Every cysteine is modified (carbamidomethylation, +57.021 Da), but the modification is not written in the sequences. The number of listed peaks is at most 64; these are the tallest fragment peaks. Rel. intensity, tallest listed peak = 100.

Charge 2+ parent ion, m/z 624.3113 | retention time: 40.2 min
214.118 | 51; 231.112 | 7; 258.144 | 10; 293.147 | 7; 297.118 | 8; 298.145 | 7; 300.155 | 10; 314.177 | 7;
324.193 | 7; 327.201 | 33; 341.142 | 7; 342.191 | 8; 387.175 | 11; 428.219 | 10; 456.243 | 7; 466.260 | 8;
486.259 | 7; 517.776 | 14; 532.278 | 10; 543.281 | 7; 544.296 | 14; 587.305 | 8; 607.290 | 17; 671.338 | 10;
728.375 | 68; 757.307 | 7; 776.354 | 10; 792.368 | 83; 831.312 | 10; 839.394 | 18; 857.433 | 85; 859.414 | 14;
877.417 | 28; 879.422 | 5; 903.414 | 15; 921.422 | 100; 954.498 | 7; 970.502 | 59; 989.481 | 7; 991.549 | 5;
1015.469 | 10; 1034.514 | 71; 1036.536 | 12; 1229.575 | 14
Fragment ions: 607.290: y5+, 792.368: y7+, 921.422: y8+, 1034.514: y9+, 214.118: b2+, 327.201: b3+, 456.243: b4+, 728.375: y7-CH4SO+, 903.414: y8-H2O+, 970.502: y9-CH4SO+, 300.155: internal IEG
Best match: NVIEGQGVEM(ox)R [0.90]
Modifications: oxidation on M10; Chemical formula: C50H86N16O19S; Error: +8.4 ppm; Explained intensity: 56%; Backbone bonds with an ion: 4 of 10; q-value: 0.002

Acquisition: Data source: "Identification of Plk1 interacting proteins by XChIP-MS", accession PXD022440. Organism(s): Xenopus laevis. The study asks which chromatin-bound and nuclear proteins interact with Polo-like kinase 1 during unperturbed DNA replication in Xenopus egg extracts. Sperm nuclei replicated in extract for 15 or 60 minutes were cross-linked, their chromatin was sheared, and it was immunoprecipitated with anti-Plk1 or pre-immune control serum before shotgun proteomics. Proteins were digested with trypsin. The measurements were made on TripleTOF 4600.